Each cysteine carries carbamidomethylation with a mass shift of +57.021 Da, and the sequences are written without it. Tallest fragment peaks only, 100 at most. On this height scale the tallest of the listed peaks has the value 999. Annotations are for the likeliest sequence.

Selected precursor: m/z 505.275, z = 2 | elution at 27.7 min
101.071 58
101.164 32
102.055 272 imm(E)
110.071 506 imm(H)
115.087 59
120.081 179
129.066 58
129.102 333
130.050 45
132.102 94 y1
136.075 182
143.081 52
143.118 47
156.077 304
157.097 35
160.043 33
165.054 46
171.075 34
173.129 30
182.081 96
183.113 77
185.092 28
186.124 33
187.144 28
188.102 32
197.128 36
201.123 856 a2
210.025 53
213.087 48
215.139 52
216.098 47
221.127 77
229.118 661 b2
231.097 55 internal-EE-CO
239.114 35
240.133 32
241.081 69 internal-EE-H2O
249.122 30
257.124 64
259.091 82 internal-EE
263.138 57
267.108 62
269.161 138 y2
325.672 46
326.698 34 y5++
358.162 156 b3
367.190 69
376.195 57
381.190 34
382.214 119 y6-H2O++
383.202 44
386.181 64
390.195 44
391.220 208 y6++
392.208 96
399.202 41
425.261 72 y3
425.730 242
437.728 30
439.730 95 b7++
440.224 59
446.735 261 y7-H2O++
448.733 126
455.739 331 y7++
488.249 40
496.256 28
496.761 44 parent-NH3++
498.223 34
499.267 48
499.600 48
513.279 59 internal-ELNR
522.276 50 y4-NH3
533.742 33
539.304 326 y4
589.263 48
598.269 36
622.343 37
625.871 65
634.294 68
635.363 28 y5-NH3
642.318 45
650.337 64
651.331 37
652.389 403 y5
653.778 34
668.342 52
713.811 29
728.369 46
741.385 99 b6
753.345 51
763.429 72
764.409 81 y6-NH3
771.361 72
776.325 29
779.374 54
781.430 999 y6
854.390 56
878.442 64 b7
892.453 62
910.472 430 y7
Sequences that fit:
1. VEELNRHL	99%
Mods: none | Calculated monoisotopic mass: 1008.5352 Da | Explained intensity: 59% | Bond coverage: 7 of 7 | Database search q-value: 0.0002 | Order not fixed by the main ion series: none

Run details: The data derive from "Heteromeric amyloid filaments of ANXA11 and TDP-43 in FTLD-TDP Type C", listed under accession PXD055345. Species: Homo sapiens. Peptides were produced with chymotrypsin as the protease. Precursors were fragmented using HCD; instrument: Q Exactive Plus.